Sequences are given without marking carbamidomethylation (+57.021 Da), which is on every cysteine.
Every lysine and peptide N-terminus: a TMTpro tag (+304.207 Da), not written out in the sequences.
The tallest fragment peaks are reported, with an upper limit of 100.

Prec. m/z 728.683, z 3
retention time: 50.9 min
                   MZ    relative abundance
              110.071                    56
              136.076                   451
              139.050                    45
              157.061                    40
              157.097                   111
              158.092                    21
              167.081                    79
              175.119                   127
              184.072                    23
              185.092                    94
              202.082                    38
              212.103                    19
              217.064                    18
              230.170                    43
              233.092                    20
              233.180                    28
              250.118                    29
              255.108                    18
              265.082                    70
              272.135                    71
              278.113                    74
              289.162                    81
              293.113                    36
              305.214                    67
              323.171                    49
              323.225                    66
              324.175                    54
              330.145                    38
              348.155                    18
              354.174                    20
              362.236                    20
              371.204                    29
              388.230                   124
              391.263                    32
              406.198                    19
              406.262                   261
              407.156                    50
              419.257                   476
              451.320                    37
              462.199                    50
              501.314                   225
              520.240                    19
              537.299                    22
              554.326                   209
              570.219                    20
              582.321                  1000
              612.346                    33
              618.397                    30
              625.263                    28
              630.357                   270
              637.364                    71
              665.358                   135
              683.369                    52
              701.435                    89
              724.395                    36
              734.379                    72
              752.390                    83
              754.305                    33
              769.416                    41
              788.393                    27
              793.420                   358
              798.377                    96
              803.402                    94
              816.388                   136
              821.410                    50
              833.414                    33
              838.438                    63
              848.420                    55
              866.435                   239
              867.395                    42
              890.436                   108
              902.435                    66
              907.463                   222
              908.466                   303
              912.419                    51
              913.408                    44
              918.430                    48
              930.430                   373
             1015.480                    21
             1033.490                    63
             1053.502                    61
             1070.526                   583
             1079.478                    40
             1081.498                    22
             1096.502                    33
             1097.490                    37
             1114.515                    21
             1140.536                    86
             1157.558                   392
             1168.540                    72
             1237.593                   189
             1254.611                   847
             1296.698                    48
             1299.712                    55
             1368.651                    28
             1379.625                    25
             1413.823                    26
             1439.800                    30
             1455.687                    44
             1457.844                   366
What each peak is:
582.321 → b2+
1254.611 → y10+
1070.526 → y8+
419.257 → b1+
136.076 → imm Y
1157.558 → y9+
930.430 → b5+
793.420 → y6+
630.357 → y5+
866.435 → b5-CH4SO+
501.314 → y4+
907.463 → y7+
554.326 → a2+
1237.593 → y10-NH3+
816.388 → b4+
665.358 → b3-CH4SO+
175.119 → y1+
388.230 → y3+
157.097 → internal-PS-CO
890.436 → y7-NH3+
798.377 → b4-H2O+
185.092 → internal-PS
1140.536 → y9-NH3+
752.390 → b4-CH4SO+
289.162 → y2+
167.081 → internal-PS-H2O
278.113 → internal-YN
272.135 → y2-NH3+
305.214 → tag ion
902.435 → a5+
1053.502 → y8-NH3+
912.419 → b5-H2O+
462.199 → internal-NPSY
407.156 → internal-NYE
1455.687 → y12+
913.408 → b5-NH3+
202.082 → internal-SN
330.145 → internal-PSY-H2O
1097.490 → b7-NH3+
293.113 → internal-YE
612.346 → y5-H2O+
754.305 → internal-PSYNYE
1096.502 → b7-H2O+
391.263 → a1+
250.118 → internal-YN-CO
371.204 → y3-NH3+
625.263 → internal-PSYNY
1368.651 → y11+
788.393 → a4+
184.072 → internal-SN-H2O
1114.515 → b7+
158.092 → y1-NH3+
570.219 → internal-YNYE
212.103 → internal-NP
520.240 → internal-NYEI
406.198 → internal-YEI
348.155 → internal-PSY
Proposed sequence: NYM[Oxidation]SNPSYNYEIVNR (near certain, 99%)
Mods: oxidation on M3 | Elemental formula: C89[13C]7H143N23[15N]2O31S | Monoisotopic mass: 2183.0278 Da | Matched intensity: 75% | Observed mass: 2183.027 Da | Residues whose order the peaks leave open: none

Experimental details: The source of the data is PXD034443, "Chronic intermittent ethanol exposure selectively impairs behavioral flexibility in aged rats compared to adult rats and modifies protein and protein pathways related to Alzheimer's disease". Taxon: Rattus norvegicus. Sample conditions: material: hippocampus; time: aged (70 weeks old at start); tmt mix: ethanol gavage and water gavage rats; fraction: 20. Proteins were proteolysed with trypsin. Spectra were acquired on Q Exactive HF.